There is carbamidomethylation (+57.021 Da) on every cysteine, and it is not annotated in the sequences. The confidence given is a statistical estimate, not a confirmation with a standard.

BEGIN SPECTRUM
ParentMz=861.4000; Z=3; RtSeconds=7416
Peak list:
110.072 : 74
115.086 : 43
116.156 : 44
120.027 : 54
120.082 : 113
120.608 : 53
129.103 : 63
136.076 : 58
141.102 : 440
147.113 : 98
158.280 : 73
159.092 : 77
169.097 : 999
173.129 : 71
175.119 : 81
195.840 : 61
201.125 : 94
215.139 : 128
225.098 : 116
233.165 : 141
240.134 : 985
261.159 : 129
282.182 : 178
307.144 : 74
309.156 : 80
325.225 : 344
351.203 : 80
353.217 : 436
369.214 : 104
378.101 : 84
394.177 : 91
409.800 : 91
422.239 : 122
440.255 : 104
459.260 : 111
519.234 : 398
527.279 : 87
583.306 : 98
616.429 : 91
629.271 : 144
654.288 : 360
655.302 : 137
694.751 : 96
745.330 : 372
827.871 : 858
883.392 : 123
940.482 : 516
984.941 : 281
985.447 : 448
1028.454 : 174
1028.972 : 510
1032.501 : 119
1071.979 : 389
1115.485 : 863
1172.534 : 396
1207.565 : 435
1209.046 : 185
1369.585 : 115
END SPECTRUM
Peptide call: APALSSSWQPPANMNREPEPSCR (90%)
PTMs: only the fixed ones; Formula: C108H168N34O36S2; Mass error: -0.8 ppm; Share of listed intensity explained: 67%; Backbone bonds with an ion: 10 of 22; Organism: Homo sapiens; Neutral mass: 2581.178 Da
Annotated peaks:
141.10	a2
159.09	W immonium
169.10	b2
173.13	internal LS-CO
175.12	y1
201.13	internal LS
240.13	b3
282.18	internal PAL
325.23	a4
353.22	b4
369.21	internal PALS
422.24	b5-H2O
440.26	b5
519.23	y4
527.28	b6
629.27	y10-H2O++
745.33	y6
827.87	y14++
883.39	y15-NH3++
984.94	y16++
985.45	y16++ M+1
1028.45	y17++
1032.50	b19++
1071.98	y18++
1115.49	y19++
1207.57	y21++

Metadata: Sample organism: Homo sapiens. Conditions of this sample: strain: HEK293T; material: cells; method: Q Exactive, data-dependent MS/MS. Cleavage enzyme: trypsin. Fragmented by HCD.